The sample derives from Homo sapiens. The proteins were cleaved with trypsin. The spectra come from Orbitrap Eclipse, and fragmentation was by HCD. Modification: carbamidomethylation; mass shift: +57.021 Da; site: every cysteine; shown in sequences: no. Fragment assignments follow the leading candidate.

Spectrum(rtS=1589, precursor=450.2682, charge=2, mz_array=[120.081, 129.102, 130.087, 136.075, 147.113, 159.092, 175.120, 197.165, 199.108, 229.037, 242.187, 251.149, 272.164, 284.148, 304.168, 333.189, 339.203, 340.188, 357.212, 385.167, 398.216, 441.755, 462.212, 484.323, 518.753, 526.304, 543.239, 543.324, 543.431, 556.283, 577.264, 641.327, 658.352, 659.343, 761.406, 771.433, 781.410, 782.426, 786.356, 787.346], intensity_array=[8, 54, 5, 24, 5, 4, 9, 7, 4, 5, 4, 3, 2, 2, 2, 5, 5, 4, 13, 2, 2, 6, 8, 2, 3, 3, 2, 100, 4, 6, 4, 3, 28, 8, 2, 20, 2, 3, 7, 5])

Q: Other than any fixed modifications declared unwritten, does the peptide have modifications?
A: Modifications to report: none.

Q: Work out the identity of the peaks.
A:
175.120 → y1 +R
333.189 → y3 +TG
543.324 → y5 +PI
272.164 → y5 2+
658.352 → y6 +D
771.433 → y7 +L
242.187 → b2 +KL
357.212 → b3 +D
526.304 → y5-NH3
641.327 → y6-NH3
339.203 → b3-H2O
340.188 → b3-NH3
441.755 → precursor-NH3 2+

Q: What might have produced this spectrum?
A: KLDPITGR
Probability: 99%